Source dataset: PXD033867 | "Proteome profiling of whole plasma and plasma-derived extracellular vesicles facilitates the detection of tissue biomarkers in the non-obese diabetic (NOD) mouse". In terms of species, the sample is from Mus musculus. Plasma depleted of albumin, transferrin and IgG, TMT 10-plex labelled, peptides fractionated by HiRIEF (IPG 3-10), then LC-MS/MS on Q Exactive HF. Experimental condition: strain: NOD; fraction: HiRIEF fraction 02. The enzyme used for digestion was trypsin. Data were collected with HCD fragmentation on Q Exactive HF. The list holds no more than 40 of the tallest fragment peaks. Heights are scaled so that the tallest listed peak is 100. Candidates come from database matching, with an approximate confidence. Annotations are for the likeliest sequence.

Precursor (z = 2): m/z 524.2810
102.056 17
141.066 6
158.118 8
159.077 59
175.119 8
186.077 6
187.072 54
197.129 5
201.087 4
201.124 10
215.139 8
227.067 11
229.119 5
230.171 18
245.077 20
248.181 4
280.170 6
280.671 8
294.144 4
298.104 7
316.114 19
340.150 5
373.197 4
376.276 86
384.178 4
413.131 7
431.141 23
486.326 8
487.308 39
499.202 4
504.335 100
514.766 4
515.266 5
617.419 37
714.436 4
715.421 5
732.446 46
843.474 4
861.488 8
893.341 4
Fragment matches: 102.06 (imm E); 159.08 (a2); 187.07 (b2); 201.09 (int. AE); 201.12 (int. DL-CO); 227.07 (int. ED-H2O); 229.12 (int. DL); 230.17 (tag ion); 245.08 (int. ED); 298.10 (b3-H2O); 316.11 (b3); 376.28 (y1); 413.13 (b4-H2O); 431.14 (b4); 486.33 (y2-H2O); 487.31 (y2-NH3); 504.34 (y2); 617.42 (y3); 714.44 (y4-H2O); 715.42 (y4-NH3); 732.45 (y4); 843.47 (y5-H2O); 861.49 (y5)
Possible peptides:
* DAEDLQK(+229.16) (very strong)
Modifications: a TMT 6/10/11-plex tag on K7; Chemical formula: C41[13C]4H75N10[15N]O17; Theoretical neutral mass: 1046.5447 Da; Intensity explained: 86%; Observed mass: 1046.547 Da; Order not fixed by the main ion series: D1-A2